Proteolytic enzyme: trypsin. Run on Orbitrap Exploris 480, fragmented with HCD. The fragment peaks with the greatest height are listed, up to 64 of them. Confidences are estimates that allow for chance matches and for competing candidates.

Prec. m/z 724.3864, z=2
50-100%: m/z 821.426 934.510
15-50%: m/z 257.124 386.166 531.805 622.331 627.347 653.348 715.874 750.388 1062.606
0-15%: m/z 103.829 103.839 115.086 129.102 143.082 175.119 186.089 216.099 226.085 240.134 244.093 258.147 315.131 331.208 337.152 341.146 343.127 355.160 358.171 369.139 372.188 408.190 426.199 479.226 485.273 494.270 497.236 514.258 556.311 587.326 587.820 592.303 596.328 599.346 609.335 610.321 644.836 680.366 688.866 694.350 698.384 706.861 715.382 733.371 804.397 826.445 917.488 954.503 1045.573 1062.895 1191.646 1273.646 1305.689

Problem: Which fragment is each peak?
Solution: a2 (115.086), b2 (143.082), y1 (175.119), int(AN) (186.089), int(NE-CO) (216.099), int(EK-H2O) (240.134), int(NE) (244.093), b3 (257.124), int(EK) (258.147), int(ANE) (315.131), y3 (331.208), a4 (358.171), b4-NH3 (369.139), int(NEK) (372.188), b4 (386.166), int(NEKL) (485.273), y4 (494.270), b5-NH3 (497.236), b5 (514.258), y9^2 (531.805), y10-H2O^2 (587.326), y10^2 (596.328), a6 (599.346), b6-H2O (609.335), b6-NH3 (610.321), y5 (622.331), b6 (627.347), y11-NH3^2 (644.836), y11^2 (653.348), b7-H2O (680.366), y12^2 (688.866), b7 (698.384), precursor-H2O^2 (715.382), precursor-NH3^2 (715.874), y6 (750.388), y7-NH3 (804.397), y7 (821.426), b8 (826.445), y8-NH3 (917.488), y8 (934.510), b9 (954.503), y9-NH3 (1045.573), y9 (1062.606), y10 (1191.646), b12 (1273.646), y11 (1305.689)

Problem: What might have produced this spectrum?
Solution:
1. AANEKLAQQYGVR - high